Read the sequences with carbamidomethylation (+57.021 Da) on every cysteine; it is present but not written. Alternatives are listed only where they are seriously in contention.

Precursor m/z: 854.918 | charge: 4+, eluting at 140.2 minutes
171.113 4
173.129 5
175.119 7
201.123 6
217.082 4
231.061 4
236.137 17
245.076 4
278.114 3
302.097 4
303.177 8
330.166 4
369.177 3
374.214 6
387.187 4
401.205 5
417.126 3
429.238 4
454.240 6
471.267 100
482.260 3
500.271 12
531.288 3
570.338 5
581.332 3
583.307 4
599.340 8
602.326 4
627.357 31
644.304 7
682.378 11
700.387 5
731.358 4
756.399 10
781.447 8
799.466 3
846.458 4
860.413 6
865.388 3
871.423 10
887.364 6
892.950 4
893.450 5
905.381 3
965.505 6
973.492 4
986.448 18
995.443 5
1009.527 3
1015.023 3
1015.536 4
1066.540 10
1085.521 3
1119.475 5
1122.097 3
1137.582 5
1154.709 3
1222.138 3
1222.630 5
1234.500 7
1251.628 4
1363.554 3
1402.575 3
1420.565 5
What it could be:
  VASELVTVIDDATLPYHN[Deamidated]GSFTVDDEGVPAQR - 90%
Modified residues: deamidation on N18; Formula: C149H230N38O54; Monoisotopic mass: 3415.6420 Da; Matched intensity: 71%; Bonds covered: 17 of 31; From protein: TldD protein (tldD, O67819); Observed mass: 3415.643 Da; Order not fixed by the main ion series: V1-A2, S3-E4, V8-L14, P15-Y16, H17-T22
Fragment assignments:
- 171.113: b2
- 173.129: internal VT-28
- 175.119: y1
- 201.123: internal VT
- 217.082: internal SE
- 231.061: internal DD
- 236.137: y4^2
- 245.076: internal DE
- 302.097: internal DDA
- 303.177: y2
- 330.166: internal SEL
- 369.177: b4-18
- 374.214: y3
- 387.187: b4
- 401.205: internal ASEL
- 417.126: internal DDEG
- 454.240: y4-17
- 471.267: y4
- 482.260: b5-18
- 500.271: b5
- 570.338: y5
- 581.332: b6-18
- 599.340: b6
- 627.357: y6
- 682.378: b7-18
- 700.387: b7
- 756.399: y7
- 781.447: b8-18
- 865.388: y16^2
- 871.423: y8
- 986.448: y9
- 995.443: y18^2
- 1085.521: y10

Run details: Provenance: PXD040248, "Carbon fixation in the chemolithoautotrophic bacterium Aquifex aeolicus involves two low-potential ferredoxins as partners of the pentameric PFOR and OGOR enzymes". Source species: Aquifex aeolicus. Digested with trypsin. The instrument was Q Exactive, and the fragmentation method was HCD.